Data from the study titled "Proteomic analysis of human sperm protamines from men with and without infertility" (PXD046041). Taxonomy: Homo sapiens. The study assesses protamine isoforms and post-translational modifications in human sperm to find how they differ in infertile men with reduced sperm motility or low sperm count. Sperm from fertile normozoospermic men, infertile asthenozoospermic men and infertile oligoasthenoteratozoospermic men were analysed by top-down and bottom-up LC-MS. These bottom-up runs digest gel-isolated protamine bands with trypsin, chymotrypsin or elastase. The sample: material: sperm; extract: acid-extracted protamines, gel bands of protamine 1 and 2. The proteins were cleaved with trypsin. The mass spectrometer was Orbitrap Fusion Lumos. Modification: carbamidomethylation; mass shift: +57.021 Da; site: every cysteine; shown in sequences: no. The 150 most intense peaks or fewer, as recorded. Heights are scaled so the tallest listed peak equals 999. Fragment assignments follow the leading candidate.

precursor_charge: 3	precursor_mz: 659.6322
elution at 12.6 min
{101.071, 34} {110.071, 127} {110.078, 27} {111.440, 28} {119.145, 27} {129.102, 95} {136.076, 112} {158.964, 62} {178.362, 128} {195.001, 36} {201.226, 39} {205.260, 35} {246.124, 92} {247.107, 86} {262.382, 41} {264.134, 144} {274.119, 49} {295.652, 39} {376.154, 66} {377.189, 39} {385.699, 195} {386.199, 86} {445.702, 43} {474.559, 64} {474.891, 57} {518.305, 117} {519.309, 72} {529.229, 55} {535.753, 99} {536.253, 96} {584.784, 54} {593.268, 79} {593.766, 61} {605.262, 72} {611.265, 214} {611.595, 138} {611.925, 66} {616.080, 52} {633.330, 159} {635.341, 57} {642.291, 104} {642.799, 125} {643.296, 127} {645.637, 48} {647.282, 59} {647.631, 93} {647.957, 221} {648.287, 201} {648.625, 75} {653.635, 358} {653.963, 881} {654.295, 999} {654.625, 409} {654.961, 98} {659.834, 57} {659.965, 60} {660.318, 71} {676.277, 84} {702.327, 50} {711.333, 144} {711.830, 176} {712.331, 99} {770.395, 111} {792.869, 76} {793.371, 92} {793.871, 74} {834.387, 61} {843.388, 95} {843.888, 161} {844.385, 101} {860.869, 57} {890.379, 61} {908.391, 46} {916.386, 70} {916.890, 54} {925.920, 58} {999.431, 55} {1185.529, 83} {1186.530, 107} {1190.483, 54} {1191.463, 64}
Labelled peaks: 518.31 y4, 633.33 y5 +D, 770.40 y6 +H, 385.70 y6^2+, 535.75 y9^2+ +AND, 1185.53 y10 +D, 593.27 y10^2+, 642.80 y11^2+ +V, 711.33 y12^2+ +H, 792.87 y13^2+ +Y, 843.39 y14^2+ +T, 129.10 y1-H2O, 377.19 y6-NH3^2+, 702.33 y12-H2O^2+, 834.39 y14-H2O^2+, 274.12 b2-H2O, 376.15 b3-NH3, 676.28 b5-NH3, 890.38 b7-NH3, 1190.48 b10-NH3, 101.07 a1, 264.13 a2, 653.64 prec-H2O^3+, 653.96 prec-NH3^3+, 110.07 Imm-H, 136.08 Imm-Y, 386.20 y6^2+ 13C, 519.31 y4 13C, 536.25 y9^2+ 13C, 593.77 y10^2+ 13C, 643.30 y11^2+ 13C, 654.30 prec-NH3^3+ 13C, 654.63 prec-NH3^3+ 13C2, 654.96 prec-NH3^3+ 13C3, 711.83 y12^2+ 13C, 712.33 y12^2+ 13C2, 793.37 y13^2+ 13C, 793.87 y13^2+ 13C2, 843.89 y14^2+ 13C, 844.39 y14^2+ 13C2, 1186.53 y10 13C
Shortlist:
  QYTYHVDANDHDQSRK, secure, 99%
Elemental formula: C83H121N27O30 | Calculated monoisotopic mass: 1975.8773 Da | Error: -1.3 ppm | Intensity explained: 68% | Cleavages seen: 9 of 15 | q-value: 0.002 | Observed mass: 1975.875 Da